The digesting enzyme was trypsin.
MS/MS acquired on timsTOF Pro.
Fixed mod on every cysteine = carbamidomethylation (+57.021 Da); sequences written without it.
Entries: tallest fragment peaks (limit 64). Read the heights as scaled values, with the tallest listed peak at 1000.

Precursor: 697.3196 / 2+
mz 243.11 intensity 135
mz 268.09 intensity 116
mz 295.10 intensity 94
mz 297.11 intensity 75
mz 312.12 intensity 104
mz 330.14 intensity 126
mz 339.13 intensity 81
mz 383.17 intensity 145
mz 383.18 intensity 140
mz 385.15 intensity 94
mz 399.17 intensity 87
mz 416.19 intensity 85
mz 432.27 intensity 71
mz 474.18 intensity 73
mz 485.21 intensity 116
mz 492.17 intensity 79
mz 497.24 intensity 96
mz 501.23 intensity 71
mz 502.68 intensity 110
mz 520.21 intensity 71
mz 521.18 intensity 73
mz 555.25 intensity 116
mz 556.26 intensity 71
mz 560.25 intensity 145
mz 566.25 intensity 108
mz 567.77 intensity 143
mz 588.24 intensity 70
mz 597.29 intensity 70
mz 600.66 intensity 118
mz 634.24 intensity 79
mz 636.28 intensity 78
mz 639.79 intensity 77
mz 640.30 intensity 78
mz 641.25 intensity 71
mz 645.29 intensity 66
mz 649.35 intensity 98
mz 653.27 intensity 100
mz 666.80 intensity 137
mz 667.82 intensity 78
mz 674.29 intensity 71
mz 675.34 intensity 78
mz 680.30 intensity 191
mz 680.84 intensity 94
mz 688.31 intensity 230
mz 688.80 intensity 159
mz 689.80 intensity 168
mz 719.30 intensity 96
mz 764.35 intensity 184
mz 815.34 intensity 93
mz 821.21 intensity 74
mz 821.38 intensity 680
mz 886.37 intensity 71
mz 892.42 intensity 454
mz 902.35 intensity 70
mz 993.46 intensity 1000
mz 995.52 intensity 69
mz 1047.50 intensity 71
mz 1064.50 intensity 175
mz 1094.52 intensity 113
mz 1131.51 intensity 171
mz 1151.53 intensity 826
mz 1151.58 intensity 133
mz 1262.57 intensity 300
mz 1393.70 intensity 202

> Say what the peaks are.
[(243.11, "b2"), (330.14, "b3"), (383.17, "b4-H2O"), (497.24, "y10(2+)"), (555.25, "b6-H2O"), (640.30, "y13(2+)"), (688.31, "parent-H2O(2+)"), (688.80, "parent-NH3(2+)"), (764.35, "y7"), (821.38, "y8"), (892.42, "y9"), (993.46, "y10"), (1064.50, "y11"), (1151.53, "y12"), (1262.57, "y13-NH3")]

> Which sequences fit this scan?
NQSATAGSMNAVKD [very strong, 99%]

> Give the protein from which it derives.
Flagellin FljM (fljM, O52529), residues 54 to 67.

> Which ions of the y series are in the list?
y7, y8, y9, y10, y11, y12 and y13.

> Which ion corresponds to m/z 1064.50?
Assignment for m/z 1064.50: y11, i.e. the last 11 residues (ATAGSMNAVKD), charge 1+.

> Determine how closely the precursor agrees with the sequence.
Theory gives m/z 697.3224; the error is then -4.1 ppm.